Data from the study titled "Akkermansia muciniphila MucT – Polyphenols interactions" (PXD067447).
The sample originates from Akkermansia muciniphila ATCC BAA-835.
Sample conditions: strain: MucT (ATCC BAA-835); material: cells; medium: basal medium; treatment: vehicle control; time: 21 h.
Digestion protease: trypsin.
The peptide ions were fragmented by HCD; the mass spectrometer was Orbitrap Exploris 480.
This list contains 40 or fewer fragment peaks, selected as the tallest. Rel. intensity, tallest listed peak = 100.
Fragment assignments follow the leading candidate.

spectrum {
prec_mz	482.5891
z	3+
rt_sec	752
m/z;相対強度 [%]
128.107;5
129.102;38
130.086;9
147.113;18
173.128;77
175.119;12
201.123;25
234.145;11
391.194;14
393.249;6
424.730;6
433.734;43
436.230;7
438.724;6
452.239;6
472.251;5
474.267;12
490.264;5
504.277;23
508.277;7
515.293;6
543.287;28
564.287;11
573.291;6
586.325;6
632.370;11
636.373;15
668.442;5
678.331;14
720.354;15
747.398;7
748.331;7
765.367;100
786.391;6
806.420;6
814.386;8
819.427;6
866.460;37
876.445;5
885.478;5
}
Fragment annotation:
  175.119 y1
  391.194 y3
  452.239 y7++
  472.251 b4
  504.277 y4
  515.293 a5
  543.287 b5
  632.370 y5
  786.391 a7
  806.420 y6
  814.386 b7
First choice: DRLSAPC[Propionamide]KITDR
Match confidence: about even
Not ruled out: DRISAPC[Propionamide]KITDR (about even)
Leucine and isoleucine cannot be told apart here.
Precursor neutral mass: 1444.745 Da